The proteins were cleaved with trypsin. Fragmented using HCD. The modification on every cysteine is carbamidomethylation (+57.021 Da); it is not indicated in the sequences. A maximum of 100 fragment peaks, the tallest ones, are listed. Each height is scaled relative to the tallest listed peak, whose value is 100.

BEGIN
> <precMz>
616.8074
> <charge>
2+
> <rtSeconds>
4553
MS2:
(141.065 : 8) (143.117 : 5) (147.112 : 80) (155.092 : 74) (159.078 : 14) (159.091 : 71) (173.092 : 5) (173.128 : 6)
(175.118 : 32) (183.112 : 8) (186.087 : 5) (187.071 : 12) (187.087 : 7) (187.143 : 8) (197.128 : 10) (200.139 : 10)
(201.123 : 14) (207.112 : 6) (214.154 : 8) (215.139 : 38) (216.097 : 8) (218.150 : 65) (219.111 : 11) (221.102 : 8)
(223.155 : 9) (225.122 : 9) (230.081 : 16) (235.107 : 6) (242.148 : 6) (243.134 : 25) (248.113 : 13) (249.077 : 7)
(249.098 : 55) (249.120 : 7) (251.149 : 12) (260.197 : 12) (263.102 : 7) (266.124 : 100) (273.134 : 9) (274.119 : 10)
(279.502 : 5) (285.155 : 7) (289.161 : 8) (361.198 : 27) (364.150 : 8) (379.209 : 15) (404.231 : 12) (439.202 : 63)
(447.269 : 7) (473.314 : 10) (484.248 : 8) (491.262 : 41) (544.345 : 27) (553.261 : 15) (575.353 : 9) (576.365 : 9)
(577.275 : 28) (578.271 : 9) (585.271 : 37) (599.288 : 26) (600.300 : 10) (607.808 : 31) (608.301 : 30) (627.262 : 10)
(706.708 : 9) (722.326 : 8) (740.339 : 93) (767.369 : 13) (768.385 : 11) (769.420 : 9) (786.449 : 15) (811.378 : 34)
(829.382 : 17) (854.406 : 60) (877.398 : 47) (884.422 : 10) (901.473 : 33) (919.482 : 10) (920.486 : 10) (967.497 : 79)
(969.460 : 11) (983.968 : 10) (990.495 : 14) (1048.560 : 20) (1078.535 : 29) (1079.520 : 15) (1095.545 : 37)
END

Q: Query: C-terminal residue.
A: Residue: lysine (K).

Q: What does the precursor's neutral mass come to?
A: Using (m/z − 1.00728) × 2, the mass is 1231.600 Da.

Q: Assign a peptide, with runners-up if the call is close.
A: HQISFESWAK
Assignment confidence: 0.99

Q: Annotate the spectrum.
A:
- 147.112: y(1)+
- 159.091: imm(W)
- 200.139: y(2)-H2O+
- 201.123: y(2)-NH3+
- 207.112: internal-SF-CO
- 214.154: internal-QI-CO
- 218.150: y(2)+
- 235.107: internal-SF
- 242.148: internal-QI
- 248.113: b(2)-H2O+
- 249.098: b(2)-NH3+
- 266.124: b(2)+
- 274.119: internal-SW
- 361.198: b(3)-H2O+
- 364.150: internal-SFE
- 379.209: b(3)+
- 404.231: y(3)+
- 484.248: y(8)++
- 491.262: y(4)+
- 607.808: prec-H2O++
- 608.301: prec-NH3++
- 767.369: y(6)+
- 811.378: b(7)-H2O+
- 829.382: b(7)+
- 854.406: y(7)+
- 967.497: y(8)+
- 1078.535: y(9)-NH3+
- 1095.545: y(9)+

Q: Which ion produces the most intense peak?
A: At m/z 266.124: b(2)+, corresponding to the first 2 residues (HQ), charge 1+.